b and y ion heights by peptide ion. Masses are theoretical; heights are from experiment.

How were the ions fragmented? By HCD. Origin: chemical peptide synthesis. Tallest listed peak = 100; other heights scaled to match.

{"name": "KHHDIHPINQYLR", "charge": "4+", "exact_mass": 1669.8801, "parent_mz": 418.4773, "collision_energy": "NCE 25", "mz": [144.605, 175.119, 202.114, 226.137, 256.802, 259.627, 266.161, 288.203, 290.166, 326.847, 347.188, 364.861, 384.699, 403.220, 407.548, 433.225, 451.266, 452.256, 469.249, 489.767, 514.936, 518.247, 520.785, 546.789, 579.325, 610.818, 631.331, 634.841, 692.349, 693.368, 768.390, 903.505], "y": [1, 22, 2, 5, 1, 2, 7, 100, 2, 3, 2, 11, 46, 4, 5, 12, 63, 20, 5, 21, 6, 5, 1, 54, 14, 38, 2, 2, 1, 22, 7, 1], "label": ["y2++", "y1", "b3++", "y3++", "b6+++", "b4++", "b2", "y2", "y4++", "b8+++", "y5++", "b9+++", "b6++", "b3", "b10+++", "b7++", "y3", "y7++", "y11+++", "b8++", "y12+++", "b4", "y8++", "b9++", "y4", "b10++", "b5", "y10++", "b11++", "y5", "b6", "y7"]}

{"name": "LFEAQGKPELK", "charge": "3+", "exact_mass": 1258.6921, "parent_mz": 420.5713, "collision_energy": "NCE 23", "mz": [147.113, 243.650, 260.197, 261.160, 336.208, 387.711, 389.239, 390.202, 400.237, 435.756, 461.239, 486.292, 500.277, 557.301, 573.811, 589.298, 614.387, 646.320, 671.409, 774.414, 799.467, 870.504, 999.547, 1000.510], "y": [5, 1, 14, 13, 1, 1, 1, 1, 4, 18, 1, 10, 81, 1, 100, 1, 1, 1, 8, 1, 3, 4, 1, 1], "label": ["y1", "y4++", "y2", "b2", "y6++", "b7++", "y3", "b3", "y7++", "y8++", "b4", "y4", "y9++", "b10++", "y10++", "b5", "y5", "b6", "y6", "b7", "y7", "y8", "y9", "b9"]}

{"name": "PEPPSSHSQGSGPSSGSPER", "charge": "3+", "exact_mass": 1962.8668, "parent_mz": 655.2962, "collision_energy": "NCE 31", "mz": [175.119, 227.103, 401.214, 408.696, 437.207, 488.246, 545.268, 546.241, 632.300, 719.332, 772.340, 816.385, 820.867, 869.393, 873.406, 1017.460, 1145.518, 1232.550], "y": [2, 28, 3, 8, 2, 2, 7, 2, 6, 5, 2, 6, 15, 100, 5, 5, 3, 4], "label": ["y1", "b2", "y3", "y8++", "y9++", "y4", "y5", "b11++", "y6", "y7", "y16++", "y8", "y17++", "y18++", "y9", "y11", "y12", "y13"]}

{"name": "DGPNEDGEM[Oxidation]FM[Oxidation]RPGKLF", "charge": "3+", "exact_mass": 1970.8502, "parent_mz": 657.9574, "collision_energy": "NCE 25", "mz": [166.086, 270.108, 506.276, 513.194, 672.826, 730.339, 794.860, 847.351, 851.882, 900.408], "y": [66, 10, 8, 15, 44, 100, 52, 9, 40, 23], "label": ["y1", "b3", "y8++", "b5", "y11++", "y12++", "y13++", "b15++", "y14++", "y15++"]}

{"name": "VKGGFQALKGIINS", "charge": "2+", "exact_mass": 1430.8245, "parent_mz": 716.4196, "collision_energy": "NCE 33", "mz": [106.050, 220.093, 228.171, 285.192, 333.177, 342.214, 465.282, 489.282, 493.793, 550.335, 606.877, 617.341, 631.377, 663.898, 666.885, 688.378, 744.461, 801.462, 815.499, 929.557, 943.557, 986.578, 1090.625, 1099.662, 1147.647, 1204.668, 1212.746], "y": [7, 87, 84, 16, 28, 27, 7, 17, 36, 62, 33, 29, 77, 32, 80, 44, 34, 63, 40, 36, 17, 43, 11, 96, 10, 100, 42], "label": ["y1", "y2", "b2", "b3", "y3", "b4", "b9++", "b5", "b10++", "b11++", "b12++", "b6", "y6", "b13++", "y13++", "b7", "y7", "b8", "y8", "b9", "y9", "b10", "y10", "b11", "y11", "y12", "b12"]}

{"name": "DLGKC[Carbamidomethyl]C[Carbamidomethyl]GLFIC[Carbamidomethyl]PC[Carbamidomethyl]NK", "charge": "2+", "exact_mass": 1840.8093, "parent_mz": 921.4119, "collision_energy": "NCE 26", "mz": [147.113, 261.156, 286.140, 414.235, 421.186, 518.239, 574.265, 678.270, 714.798, 734.296, 778.846, 791.338, 791.354, 807.356, 863.898, 904.402, 938.422, 1051.470, 1108.528, 1164.554, 1268.558, 1324.585, 1428.589], "y": [3, 9, 2, 9, 7, 100, 16, 77, 2, 11, 21, 30, 30, 57, 51, 28, 46, 21, 19, 34, 24, 36, 30], "label": ["y1", "y2", "b3", "b4", "y3", "y4", "b5", "y5", "y11++", "b6", "y12++", "b13++", "y6", "y13++", "y14++", "b8", "y7", "b9", "y9", "b10", "y10", "b11", "y11"]}

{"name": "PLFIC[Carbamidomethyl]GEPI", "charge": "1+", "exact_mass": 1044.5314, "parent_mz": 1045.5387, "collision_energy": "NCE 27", "mz": [229.155, 358.213, 471.297, 631.327, 688.349, 817.391], "y": [20, 45, 22, 26, 18, 100], "label": ["y2", "b3", "b4", "b5", "b6", "b7"]}

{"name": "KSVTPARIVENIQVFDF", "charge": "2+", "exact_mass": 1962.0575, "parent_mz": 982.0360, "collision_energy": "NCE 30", "mz": [166.086, 216.134, 281.113, 315.203, 416.250, 427.266, 428.182, 527.250, 541.322, 598.343, 654.885, 655.309, 718.915, 740.441, 768.449, 841.983, 853.525, 899.497, 952.594, 1081.636, 1195.679, 1308.763, 1436.822, 1535.890, 1547.822], "y": [6, 3, 14, 5, 8, 1, 8, 4, 4, 20, 32, 4, 100, 2, 74, 18, 3, 36, 11, 8, 9, 17, 9, 2, 2], "label": ["y1", "b2", "y2", "b3", "b4", "b8++", "y3", "y4", "b10++", "b11++", "b12++", "y5", "b13++", "b7", "b14++", "b15++", "b8", "b16++", "b9", "b10", "b11", "b12", "b13", "b14", "y13"]}

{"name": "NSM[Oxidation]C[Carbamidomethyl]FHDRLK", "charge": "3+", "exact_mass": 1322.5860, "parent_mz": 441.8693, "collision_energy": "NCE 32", "mz": [147.113, 202.082, 208.653, 260.197, 266.166, 334.696, 349.118, 408.230, 416.298, 488.245, 531.325, 561.763, 605.279, 668.384, 815.452, 975.483], "y": [26, 8, 4, 9, 4, 50, 3, 38, 47, 100, 69, 40, 52, 66, 30, 18], "label": ["y1", "b2", "y3++", "y2", "y4++", "y5++", "b3", "y6++", "y3", "y7++", "y4", "y8++", "y9++", "y5", "y6", "y7"]}

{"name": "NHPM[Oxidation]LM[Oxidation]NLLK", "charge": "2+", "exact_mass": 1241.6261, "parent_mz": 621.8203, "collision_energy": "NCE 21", "mz": [147.113, 252.109, 260.197, 435.683, 492.225, 496.269, 564.799, 983.444, 991.531, 1096.528], "y": [12, 94, 4, 2, 11, 11, 14, 9, 100, 12], "label": ["y1", "b2", "y2", "b7++", "b8++", "y8++", "y9++", "b8", "y8", "b9"]}

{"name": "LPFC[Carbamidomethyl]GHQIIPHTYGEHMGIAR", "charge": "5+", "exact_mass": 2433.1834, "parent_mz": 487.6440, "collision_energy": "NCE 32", "mz": [175.119, 211.144, 246.156, 274.155, 342.684, 359.240, 407.205, 416.262, 420.695, 424.536, 435.716, 456.887, 477.237, 517.248, 518.243, 532.277, 547.302, 567.772, 582.305, 620.649, 636.301, 639.656, 684.361, 684.828, 693.000, 741.370, 742.023, 813.404, 840.382, 870.425, 953.466, 1033.488, 1134.536, 1368.648], "y": [52, 10, 9, 6, 23, 11, 8, 100, 43, 8, 17, 30, 17, 24, 7, 3, 60, 41, 4, 12, 33, 9, 16, 72, 20, 7, 6, 7, 24, 30, 22, 19, 33, 4], "label": ["y1", "b2", "y2", "y5++", "y6++", "y3", "y7++", "y4", "b7++", "y11+++", "y8++", "y12+++", "b8++", "y9++", "b4", "y14+++", "y5", "y10++", "b10++", "y16+++", "y11++", "y17+++", "y6", "y12++", "y18+++", "y13++", "y19+++", "y7", "b7", "y8", "b8", "y9", "y10", "y12"]}

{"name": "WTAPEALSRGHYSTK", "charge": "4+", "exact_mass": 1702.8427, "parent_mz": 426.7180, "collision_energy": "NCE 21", "mz": [147.113, 249.632, 288.134, 335.193, 350.189, 359.171, 373.868, 449.233, 456.224, 468.238, 472.913, 498.256, 506.595, 519.920, 524.780, 560.299, 585.267, 624.820, 656.304, 673.347], "y": [1, 1, 9, 2, 4, 1, 12, 100, 1, 23, 42, 4, 8, 14, 24, 31, 4, 18, 2, 48], "label": ["y1", "y4++", "b2", "y3", "y9+++", "b3", "y10+++", "y12+++", "b4", "y8++", "y13+++", "y4", "y14+++", "b14+++", "y9++", "y10++", "b5", "y11++", "b6", "y12++"]}